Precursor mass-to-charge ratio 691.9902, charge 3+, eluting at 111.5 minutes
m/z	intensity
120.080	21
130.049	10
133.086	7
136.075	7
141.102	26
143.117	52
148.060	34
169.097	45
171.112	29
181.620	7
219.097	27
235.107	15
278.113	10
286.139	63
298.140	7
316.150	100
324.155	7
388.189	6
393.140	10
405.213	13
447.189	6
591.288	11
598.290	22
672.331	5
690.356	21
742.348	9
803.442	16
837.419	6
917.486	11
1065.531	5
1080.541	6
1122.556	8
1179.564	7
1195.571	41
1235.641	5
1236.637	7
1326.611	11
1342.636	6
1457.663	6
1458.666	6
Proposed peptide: GLDFPDIQHVINYDMPAE [fairly high, 90%]
Formula: C93H136N22O30S; Precursor mass error: -1.2 ppm; Matched intensity: 70%; Cleavages seen: 8 of 17; Termini: one end was not made by the enzyme; Residues whose order the peaks leave open: G1-L2, F4-V10, N12-D14
Peak assignments: 316.150 y3; 286.139 b3; 143.117 a2; 169.097 int(PA); 148.060 y1; 171.112 b2; 219.097 y2; 141.102 int(PA-CO); 120.080 immonium F; 690.356 int(PDIQHV); 591.288 int(PDIQH); 393.140 int(NYD); 278.113 int(NY); 130.049 y1-H2O; 1122.556 b10; 298.140 y3-H2O; 1236.637 b11 13C; 136.075 immonium Y; 447.189 y4; 1235.641 b11

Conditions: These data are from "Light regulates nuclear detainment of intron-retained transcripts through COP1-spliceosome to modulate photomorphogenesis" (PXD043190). organism=Arabidopsis thaliana. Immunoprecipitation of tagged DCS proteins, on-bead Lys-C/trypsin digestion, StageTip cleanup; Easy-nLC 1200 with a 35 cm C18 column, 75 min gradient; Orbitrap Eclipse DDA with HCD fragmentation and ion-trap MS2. Conditions of this sample: genotype: DCS2 overexpression (YFP tag); treatment: immunoprecipitation bait DCS2 (YFP tag). The protease used was trypsin. Precursor fragmentation: HCD.